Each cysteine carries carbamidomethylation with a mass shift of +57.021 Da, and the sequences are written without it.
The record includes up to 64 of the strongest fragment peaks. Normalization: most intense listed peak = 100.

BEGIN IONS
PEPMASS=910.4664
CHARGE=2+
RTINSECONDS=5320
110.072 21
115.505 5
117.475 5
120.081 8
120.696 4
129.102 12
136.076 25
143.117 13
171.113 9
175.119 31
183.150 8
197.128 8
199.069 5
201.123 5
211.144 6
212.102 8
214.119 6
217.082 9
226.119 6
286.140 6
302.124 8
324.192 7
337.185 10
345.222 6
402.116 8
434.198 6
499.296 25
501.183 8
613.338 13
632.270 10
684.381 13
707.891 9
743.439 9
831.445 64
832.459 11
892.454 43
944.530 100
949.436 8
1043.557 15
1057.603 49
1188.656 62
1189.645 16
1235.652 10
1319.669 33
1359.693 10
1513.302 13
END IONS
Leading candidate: AVDTNMMILFANGPGIR, probability 99%
Molecular formula: C79H130N22O23S2
Theoretical neutral mass: 1818.9121 Da
Error: +3.4 ppm
Explained intensity: 56%
Cleavages seen: 11 of 16
Source protein: Low-density lipoprotein receptor-related protein 2 isoform X1 (LOC552358, A0A7M7MMM4)
Residues: 4077-4093
Protein's organism: Apis mellifera
Peak labels: immonium F = 120.08 | a2+ = 143.12 | b2+ = 171.11 | y1+ = 175.12 | int. DT-H2O = 199.07 | int. GPG = 212.10 | int. DT = 217.08 | b3+ = 286.14 | y3+ = 345.22 | y5+ = 499.30 | y6+ = 613.34 | b6+ = 632.27 | y7+ = 684.38 | y8+ = 831.45 | y9+ = 944.53 | y10+ = 1057.60 | y11+ = 1188.66

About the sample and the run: The sample comes from Apis mellifera. Digestion of the proteins employed trypsin. The mass spectrometer used for acquisition was Q Exactive.